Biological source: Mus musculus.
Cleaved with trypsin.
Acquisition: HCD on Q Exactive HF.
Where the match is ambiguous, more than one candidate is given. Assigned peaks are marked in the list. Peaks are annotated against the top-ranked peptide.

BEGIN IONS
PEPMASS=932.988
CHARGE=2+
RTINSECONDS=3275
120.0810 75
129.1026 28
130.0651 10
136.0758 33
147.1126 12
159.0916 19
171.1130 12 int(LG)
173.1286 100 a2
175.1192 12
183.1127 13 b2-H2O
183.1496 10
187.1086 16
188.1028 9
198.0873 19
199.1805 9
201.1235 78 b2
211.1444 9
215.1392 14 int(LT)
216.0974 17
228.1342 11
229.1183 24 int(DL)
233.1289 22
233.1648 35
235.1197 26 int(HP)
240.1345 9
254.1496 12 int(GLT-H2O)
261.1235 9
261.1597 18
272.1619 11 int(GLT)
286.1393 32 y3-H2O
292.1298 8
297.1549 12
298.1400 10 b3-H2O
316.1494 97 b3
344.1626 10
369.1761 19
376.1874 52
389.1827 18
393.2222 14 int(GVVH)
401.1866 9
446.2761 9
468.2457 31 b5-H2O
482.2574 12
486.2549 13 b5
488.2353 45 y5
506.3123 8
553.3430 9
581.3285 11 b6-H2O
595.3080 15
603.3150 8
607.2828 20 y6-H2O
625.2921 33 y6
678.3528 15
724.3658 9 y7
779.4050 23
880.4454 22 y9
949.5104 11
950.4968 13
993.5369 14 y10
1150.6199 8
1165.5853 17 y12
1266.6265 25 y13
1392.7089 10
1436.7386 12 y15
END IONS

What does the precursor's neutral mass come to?
The calculation (m/z − 1.00728) × 2 returns 1863.961 Da.

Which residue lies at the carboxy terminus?
Aspartate, D.

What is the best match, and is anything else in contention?
TVDLGLTGDLGVVHPSLGD
P(correct): 0.99

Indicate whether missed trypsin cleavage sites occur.
Zero missed sites.

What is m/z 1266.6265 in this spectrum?
m/z 1266.6265 is identified as y13, representing the last 13 residues (TGDLGVVHPSLGD), charge 1+.

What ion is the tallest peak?
m/z 173.1286 is labelled a2, which refers to the first 2 residues (TV), charge 1+, minus CO.